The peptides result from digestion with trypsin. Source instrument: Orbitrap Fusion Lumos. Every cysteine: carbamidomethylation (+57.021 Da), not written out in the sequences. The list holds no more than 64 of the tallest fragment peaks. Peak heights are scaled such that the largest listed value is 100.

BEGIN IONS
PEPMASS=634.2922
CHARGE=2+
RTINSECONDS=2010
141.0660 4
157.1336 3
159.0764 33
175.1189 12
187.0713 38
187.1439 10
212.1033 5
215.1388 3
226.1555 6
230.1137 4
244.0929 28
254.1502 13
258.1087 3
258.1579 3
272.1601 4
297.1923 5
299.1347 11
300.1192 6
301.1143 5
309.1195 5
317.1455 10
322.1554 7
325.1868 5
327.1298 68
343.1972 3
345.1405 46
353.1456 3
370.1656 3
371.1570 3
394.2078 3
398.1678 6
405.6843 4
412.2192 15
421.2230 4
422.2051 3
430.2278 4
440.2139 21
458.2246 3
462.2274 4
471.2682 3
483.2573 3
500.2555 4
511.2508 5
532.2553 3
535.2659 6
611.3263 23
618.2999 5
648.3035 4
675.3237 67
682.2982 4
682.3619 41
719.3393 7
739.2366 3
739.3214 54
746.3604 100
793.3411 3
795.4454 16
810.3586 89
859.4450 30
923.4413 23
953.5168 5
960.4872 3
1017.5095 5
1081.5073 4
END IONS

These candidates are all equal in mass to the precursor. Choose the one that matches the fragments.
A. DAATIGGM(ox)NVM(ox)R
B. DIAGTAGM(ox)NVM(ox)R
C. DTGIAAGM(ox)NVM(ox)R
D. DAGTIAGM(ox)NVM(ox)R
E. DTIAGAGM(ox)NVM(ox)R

Option D: DAGTIAGM(ox)NVM(ox)R.

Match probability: 99%
Peak identities: a(2) (159.08), y(1) (175.12), b(2) (187.07), int(TI-CO) (187.14), int(AGT-H2O) (212.10), int(TI) (215.14), int(AGT) (230.11), b(3) (244.09), int(GTI-H2O) (254.15), y(2)-CH4SO (258.16), int(GTI) (272.16), a(4) (317.15), y(2) (322.16), b(4)-H2O (327.13), int(AGTI) (343.20), b(4) (345.14), y(6)++ (370.17), y(7)++ (405.68), y(3) (421.22), a(5) (430.23), b(5)-H2O (440.21), b(5) (458.22), y(8)++ (462.23), y(4)-CH4SO (471.27), b(6)-H2O (511.25), y(10)-H2O++ (532.26), y(4) (535.27), y(5)-CH4SO (618.30), y(6)-CH4SO (675.32), y(5) (682.30), y(6) (739.32), y(7)-CH4SO (746.36), y(7)-NH3 (793.34), y(7) (810.36), y(8)-CH4SO (859.45), y(8) (923.44), y(9)-CH4SO (960.49), y(10)-CH4SO (1017.51), y(10) (1081.51)